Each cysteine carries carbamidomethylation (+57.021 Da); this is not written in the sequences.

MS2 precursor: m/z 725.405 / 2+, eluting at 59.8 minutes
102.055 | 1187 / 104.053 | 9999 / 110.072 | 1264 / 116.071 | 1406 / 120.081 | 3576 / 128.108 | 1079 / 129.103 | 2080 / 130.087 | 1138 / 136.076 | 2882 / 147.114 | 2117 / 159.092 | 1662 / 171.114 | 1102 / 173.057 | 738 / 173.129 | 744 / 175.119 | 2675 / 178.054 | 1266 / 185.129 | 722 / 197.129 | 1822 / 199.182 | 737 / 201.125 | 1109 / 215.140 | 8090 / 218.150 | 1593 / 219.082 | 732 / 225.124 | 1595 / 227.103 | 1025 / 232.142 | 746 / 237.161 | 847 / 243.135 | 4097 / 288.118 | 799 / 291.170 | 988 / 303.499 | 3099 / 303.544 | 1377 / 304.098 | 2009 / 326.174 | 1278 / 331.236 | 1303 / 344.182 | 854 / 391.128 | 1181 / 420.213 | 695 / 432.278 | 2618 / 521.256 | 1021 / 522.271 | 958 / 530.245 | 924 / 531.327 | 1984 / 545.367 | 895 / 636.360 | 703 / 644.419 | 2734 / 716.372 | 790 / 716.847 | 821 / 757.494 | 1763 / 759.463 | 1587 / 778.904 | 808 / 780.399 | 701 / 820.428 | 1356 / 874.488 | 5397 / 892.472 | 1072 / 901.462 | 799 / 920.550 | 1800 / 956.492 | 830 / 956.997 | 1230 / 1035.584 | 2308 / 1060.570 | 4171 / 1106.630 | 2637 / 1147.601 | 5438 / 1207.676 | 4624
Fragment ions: 116.071: a1, 136.076: imm Y, 175.119: y1, 215.140: a2, 225.124: b2-18, 232.142: y2, 243.135: b2, 288.118: internal TAD, 326.174: b3-18, 344.182: b3, 530.245: b5, 531.327: y5, 644.419: y6, 757.494: y7, 901.462: b8-18, 920.550: y8, 1035.584: y9, 1106.630: y10, 1207.676: y11
Peptide: (ac)-TVTADYLLVTVGR
Confidence: likely
Other possibilities: none found

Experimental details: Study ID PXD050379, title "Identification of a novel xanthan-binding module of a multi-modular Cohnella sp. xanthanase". Material from Cohnella sp. was analysed. Conditions of this sample: strain: 56 VKM B-36720; genome: JAZDQE000000000; material: culture supernatant (secretome); extract: in-gel tryptic digest. The digestion used trypsin. Measured on Q Exactive HF (HCD).